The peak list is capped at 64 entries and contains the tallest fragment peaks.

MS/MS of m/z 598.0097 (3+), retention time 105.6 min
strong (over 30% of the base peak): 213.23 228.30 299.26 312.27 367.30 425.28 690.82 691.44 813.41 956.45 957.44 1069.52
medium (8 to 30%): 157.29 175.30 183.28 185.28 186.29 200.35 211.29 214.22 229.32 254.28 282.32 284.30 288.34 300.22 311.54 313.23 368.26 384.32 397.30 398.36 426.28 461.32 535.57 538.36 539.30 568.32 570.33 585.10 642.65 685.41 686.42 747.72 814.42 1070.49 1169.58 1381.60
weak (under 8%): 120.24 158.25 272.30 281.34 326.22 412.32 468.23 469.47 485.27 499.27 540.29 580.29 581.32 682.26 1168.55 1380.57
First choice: LNALPDVLE(+14.02)QFIHLR (good, 90%)
PTMs: methylation on E9
Mass error: +1.7 ppm
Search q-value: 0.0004
Precursor neutral mass: 1791.007 Da
Residues whose order the peaks leave open: L1-N2
Ion assignments:
| m/z | ion |
|---|---|
| 120.24 | imm. F |
| 175.30 | y1 |
| 213.23 | y3++ |
| 228.30 | b2 |
| 281.34 | b3-H2O |
| 288.34 | y2 |
| 299.26 | b3 |
| 384.32 | a4 or y9-H2O+++ |
| 412.32 | b4 |
| 425.28 | y3 |
| 426.28 | y3 M+1 |
| 461.32 | y11+++ |
| 535.57 | y8++ |
| 538.36 | y4 |
| 585.10 | y9++ |
| 642.65 | y10++ |
| 685.41 | y5 |
| 690.82 | y11++ |
| 747.72 | y12++ |
| 813.41 | y6 |
| 814.42 | y6 M+1 |
| 956.45 | y7 |
| 1069.52 | y8 |
| 1168.55 | y9 |
| 1380.57 | y11 |

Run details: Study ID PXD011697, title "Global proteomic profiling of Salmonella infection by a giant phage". Taxonomy: Salmonella phage SPN3US. Sample conditions: material: cells; medium: M9CA medium with glucose. Proteolysis was carried out with trypsin. Measured on Orbitrap Fusion Lumos. Fragment m/z values are accurate only to about 0.5.